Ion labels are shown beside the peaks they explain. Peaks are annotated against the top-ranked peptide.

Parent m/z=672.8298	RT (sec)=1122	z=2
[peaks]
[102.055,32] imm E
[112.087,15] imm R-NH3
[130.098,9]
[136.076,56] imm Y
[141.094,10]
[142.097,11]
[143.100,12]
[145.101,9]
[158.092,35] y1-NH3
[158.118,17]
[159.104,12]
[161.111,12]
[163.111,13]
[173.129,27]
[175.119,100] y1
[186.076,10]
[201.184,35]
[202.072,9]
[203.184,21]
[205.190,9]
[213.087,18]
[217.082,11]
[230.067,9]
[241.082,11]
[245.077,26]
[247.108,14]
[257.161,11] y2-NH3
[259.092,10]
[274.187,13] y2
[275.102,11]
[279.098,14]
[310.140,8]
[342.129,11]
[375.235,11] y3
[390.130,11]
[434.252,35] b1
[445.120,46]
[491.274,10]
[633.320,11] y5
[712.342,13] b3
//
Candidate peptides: {"(itraq8)-EYDEETVR": "99%"}
PTMs: an iTRAQ 8-plex tag on the N-terminus
Monoisotopic mass: 1343.6512 Da
Mass error: -4.6 ppm
Cleavages seen: 5 of 7
Observed mass: 1343.645 Da

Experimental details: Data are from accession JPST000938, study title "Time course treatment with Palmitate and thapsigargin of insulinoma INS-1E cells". The sample material stems from Rattus rattus. Enzyme used for proteolysis: trypsin. Which instrument and fragmentation? LTQ Orbitrap Velos and HCD.